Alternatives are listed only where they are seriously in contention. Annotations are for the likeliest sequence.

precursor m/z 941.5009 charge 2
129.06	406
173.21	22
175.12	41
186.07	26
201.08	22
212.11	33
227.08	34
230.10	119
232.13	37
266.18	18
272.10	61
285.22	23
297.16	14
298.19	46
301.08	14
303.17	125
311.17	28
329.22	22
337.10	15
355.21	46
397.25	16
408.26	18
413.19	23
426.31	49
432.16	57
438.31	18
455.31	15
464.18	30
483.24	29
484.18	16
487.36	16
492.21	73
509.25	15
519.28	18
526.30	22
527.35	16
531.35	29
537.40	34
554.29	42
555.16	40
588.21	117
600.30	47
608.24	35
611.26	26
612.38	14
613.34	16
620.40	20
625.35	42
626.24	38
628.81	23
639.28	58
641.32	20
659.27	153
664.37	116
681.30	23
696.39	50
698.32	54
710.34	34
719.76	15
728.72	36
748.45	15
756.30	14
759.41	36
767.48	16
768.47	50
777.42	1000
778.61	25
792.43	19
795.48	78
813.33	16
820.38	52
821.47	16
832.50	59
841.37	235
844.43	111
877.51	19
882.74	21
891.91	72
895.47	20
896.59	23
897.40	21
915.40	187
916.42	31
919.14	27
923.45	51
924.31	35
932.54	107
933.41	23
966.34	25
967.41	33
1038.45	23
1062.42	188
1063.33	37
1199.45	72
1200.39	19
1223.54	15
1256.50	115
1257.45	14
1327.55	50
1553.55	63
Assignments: 175.12 (y1 +R) | 232.13 (y2 +G) | 303.17 (y3 +A) | 432.16 (y4 +E) | 531.35 (y5 +V) | 588.21 (y6 +G) | 659.27 (y7 +A) | 844.43 (y8 +K[Carbamidomethyl]) | 915.40 (y9 +A) | 1062.42 (y10 +F) | 1199.45 (y11 +H) | 600.30 (y11++) | 1256.50 (y12 +G) | 628.81 (y12++) | 1327.55 (y13 +A) | 664.37 (y13++) | 1553.55 (y15 +PE) | 777.42 (y15++) | 841.37 (y16++ +K) | 891.91 (y17++ +T) | 201.08 (b2 +VT) | 329.22 (b3 +K) | 426.31 (b4 +P) | 820.38 (b8) | 967.41 (b9 +F) | 1038.45 (b10 +A) | 1223.54 (b11 +K[Carbamidomethyl]) | 285.22 (y3-H2O) | 641.32 (y7-H2O) | 311.17 (b3-H2O) | 537.40 (b5-H2O) | 608.24 (b6-H2O) | 932.54 (precursor-H2O++) | 821.47 (b8 isotope) | 916.42 (y9 isotope) | 1063.33 (y10 isotope) | 1200.39 (y11 isotope) | 1257.45 (y12 isotope)
Sequences that fit:
- VTKPEAGHFAK[Carbamidomethyl]AGVEAGR (probable)
Molecular formula: C82H132N26O25 | Precursor mass error: +0.8 ppm | Share of listed intensity explained: 60% | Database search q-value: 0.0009 | Precursor neutral mass: 1880.987 Da | Stretches of unproven order: none

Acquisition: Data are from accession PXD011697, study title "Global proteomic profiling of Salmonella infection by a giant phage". The sample material stems from Salmonella phage SPN3US. Experimental condition: material: cells; medium: M9CA medium with glucose. The proteins had been digested by trypsin. Data were collected on Orbitrap Fusion Lumos. The fragment scans are low resolution (about ±0.5 m/z).